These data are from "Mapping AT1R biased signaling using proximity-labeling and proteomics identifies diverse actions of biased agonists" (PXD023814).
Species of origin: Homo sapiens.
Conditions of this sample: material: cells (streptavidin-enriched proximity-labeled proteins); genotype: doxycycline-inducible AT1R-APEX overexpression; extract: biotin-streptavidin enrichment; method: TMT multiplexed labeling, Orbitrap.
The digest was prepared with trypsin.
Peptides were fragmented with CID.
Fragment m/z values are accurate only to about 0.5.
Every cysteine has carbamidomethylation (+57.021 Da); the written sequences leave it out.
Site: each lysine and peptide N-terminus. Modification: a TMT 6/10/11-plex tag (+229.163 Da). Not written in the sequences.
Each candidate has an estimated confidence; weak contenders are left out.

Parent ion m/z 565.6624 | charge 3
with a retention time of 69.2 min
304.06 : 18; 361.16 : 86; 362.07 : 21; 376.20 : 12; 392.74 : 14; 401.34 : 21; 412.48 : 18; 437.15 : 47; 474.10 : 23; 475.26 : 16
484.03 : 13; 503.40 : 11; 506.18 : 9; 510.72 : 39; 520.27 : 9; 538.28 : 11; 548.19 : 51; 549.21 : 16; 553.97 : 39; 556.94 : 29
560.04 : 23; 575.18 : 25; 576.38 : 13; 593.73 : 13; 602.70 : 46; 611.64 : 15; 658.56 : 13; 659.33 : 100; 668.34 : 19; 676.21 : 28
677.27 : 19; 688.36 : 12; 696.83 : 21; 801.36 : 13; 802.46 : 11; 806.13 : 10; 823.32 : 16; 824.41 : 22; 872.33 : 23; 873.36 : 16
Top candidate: LIMTLAFTTLGER
Probability correct: 0.99
Chemical formula: C74[13C]4H132N17[15N]O21S
Error: +0.8 ppm
Explained intensity: 40%
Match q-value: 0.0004
Species: Homo sapiens
Residues whose order the peaks leave open: L1-T4, E12-R13
Explained peaks: y2 = 304.06; y3 = 361.16; y3 13C = 362.07; b6^2 = 437.15; y4 = 474.10; b7^2 = 510.72; y5 = 575.18; y6 = 676.21; b4 = 688.36; b11^2 = 696.83; b5 = 801.36; y7 = 823.32; b6 = 872.33; b6 13C = 873.36